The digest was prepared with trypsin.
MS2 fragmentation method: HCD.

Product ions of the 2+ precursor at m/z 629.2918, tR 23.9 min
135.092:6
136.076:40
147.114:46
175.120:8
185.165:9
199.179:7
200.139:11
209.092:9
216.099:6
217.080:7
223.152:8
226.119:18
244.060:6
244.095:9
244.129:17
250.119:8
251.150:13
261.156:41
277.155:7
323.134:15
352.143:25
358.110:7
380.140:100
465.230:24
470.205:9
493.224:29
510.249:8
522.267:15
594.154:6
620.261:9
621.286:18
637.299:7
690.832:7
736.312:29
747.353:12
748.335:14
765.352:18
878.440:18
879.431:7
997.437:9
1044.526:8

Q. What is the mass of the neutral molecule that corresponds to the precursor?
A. A neutral mass of 1256.569 Da follows from (m/z − 1.00728) × 2.

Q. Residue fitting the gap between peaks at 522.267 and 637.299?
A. A gap of 115.032 fits aspartate (D), residue mass 115.027.

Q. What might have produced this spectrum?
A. [-17.0265]-QMHIQDFNNK
Match confidence: 99%
Other contenders: -

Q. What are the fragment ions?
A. y1 = 147.11 | internal-QD-CO = 216.10 | internal-QD = 244.10 | y2-NH3 = 244.13 | internal-HI = 251.15 | y2 = 261.16 | a3 = 352.14 | b3 = 380.14 | a4 = 465.23 | b4 = 493.22 | internal-MHIQ = 510.25 | y4 = 522.27 | b5 = 621.29 | y5 = 637.30 | b6 = 736.31 | y6-H2O = 747.35 | y6-NH3 = 748.34 | y6 = 765.35 | y7 = 878.44

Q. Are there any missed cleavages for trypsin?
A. Count: 0.

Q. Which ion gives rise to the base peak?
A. m/z 380.140 is labelled b3, which refers to the first 3 residues (QMH), charge 1+.

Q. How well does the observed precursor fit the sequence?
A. The m/z should be 629.2877 in theory, so the error is +6.5 ppm.

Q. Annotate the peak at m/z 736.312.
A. The ion observed at m/z 736.312 is b6. It represents the first 6 residues (QMHIQD), charge 1+.